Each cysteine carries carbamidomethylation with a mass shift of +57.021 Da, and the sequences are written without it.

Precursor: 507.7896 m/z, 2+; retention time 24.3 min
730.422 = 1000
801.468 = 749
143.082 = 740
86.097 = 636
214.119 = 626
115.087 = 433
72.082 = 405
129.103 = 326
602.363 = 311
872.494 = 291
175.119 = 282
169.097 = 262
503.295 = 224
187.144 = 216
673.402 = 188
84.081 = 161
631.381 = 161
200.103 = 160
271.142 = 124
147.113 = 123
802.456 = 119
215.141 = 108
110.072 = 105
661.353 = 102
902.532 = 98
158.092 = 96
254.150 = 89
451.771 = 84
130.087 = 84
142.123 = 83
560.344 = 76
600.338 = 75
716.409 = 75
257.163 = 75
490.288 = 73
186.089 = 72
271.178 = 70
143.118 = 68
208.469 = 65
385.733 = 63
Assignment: AAAAGAVNTLR, probability 99%
Elemental formula: C42H75N15O14
Intensity explained: 65%
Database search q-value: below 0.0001
Order not fixed by the main ion series: N8-L10
Peak annotations:
- Imm-V, 72.08
- Imm-L/I, 86.10
- a2, 115.09
- b2, 143.08
- y1-NH3, 158.09
- y1, 175.12
- int(TL-CO), 187.14
- int(AAG), 200.10
- b3, 214.12
- int(TL), 215.14
- int(AAAG), 271.14
- y2-NH3, 271.18
- y4, 503.30
- y5, 602.36
- y6, 673.40
- y7, 730.42
- y9, 872.49

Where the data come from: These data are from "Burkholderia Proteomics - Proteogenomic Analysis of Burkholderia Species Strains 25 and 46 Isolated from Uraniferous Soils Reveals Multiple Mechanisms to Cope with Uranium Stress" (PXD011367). The biological material was derived from Burkholderia sp. H5.7(2011). Enzymatic digestion was performed using trypsin. The instrument was Q Exactive.